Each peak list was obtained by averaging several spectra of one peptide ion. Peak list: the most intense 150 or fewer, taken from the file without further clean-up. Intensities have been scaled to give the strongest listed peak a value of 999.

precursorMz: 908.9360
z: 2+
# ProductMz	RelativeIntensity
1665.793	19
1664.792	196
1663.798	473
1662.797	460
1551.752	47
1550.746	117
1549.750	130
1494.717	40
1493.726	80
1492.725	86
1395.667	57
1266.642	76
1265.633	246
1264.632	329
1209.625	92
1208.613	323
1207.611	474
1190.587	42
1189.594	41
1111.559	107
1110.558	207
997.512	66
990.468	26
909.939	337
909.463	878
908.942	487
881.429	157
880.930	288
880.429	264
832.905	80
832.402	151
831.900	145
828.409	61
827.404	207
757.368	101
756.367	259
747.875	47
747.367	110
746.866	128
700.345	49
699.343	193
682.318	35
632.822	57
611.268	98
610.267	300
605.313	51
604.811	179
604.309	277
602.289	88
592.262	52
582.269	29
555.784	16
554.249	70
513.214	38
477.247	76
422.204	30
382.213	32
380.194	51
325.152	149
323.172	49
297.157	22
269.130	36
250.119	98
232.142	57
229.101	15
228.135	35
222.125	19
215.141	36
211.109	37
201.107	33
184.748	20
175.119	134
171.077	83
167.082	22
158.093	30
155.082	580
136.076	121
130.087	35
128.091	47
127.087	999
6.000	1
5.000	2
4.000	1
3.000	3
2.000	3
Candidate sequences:
  GPP[+15.9949]GPMGPP[+15.9949]GLAGPPGESGR: 98%
Molecular formula: C77H121N23O26S
Explained intensity: 85%
Bond coverage: 15 of 19
Peak identities: 127.09 a2, 155.08 b2, 908.94 precursor 2+, 1207.61 y13, 1663.80 y18 isotope, 1662.80 y18, 1264.63 y14, 1208.61 y13 isotope, 610.27 b7, 880.93 y19 2+ isotope, 604.31 y13 2+, 880.43 y19 2+, 756.37 y8, 1265.63 y14 isotope, 827.40 y9, 1110.56 y12, 1664.79 y18 2nd isotope, 699.34 y7, 604.81 y13 2+ isotope, 881.43 y19 2+ 2nd isotope, 832.40 y18 2+ isotope, 325.15 b4, 831.90 y18 2+, 175.12 y1, 1549.75 y17, 746.87 y16 2+, 1550.75 y17 isotope, 747.37 y16 2+ isotope, 1111.56 y12 isotope, 757.37 y8 isotope, 250.12 b3-H2O, 611.27 b7 isotope, 1209.63 y13 2nd isotope, 602.29 y6, 1492.73 y16, 171.08 internal-P[+15.9949]G, 832.91 y18 2+ 2nd isotope, 1493.73 y16 isotope, 1266.64 y14 2nd isotope, 997.51 y11, 828.41 y9 isotope, 632.82 y14 2+, 1395.67 y15, 232.14 y2, 592.26 b7-H2O, 605.31 y13 2+ 2nd isotope, 700.35 y7 isotope, 323.17 internal-AGPP, 747.88 y16 2+ 2nd isotope, 128.09 a2 isotope, 1551.75 y17 2nd isotope, 1190.59 y13-NH3, 1189.59 y13-H2O, 1494.72 y16 2nd isotope, 211.11 internal-PP[+15.9949], 682.32 y7-NH3, 201.11 internal-PM-CO, 158.09 y1-NH3, 422.20 b5, 582.27 a7, 990.47 b11, 297.16 a4, 1665.79 y18 3rd isotope, 555.78 y12 2+, 229.10 internal-PM

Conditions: Sample from Escherichia coli. Tandem mass spectra were obtained by HCD.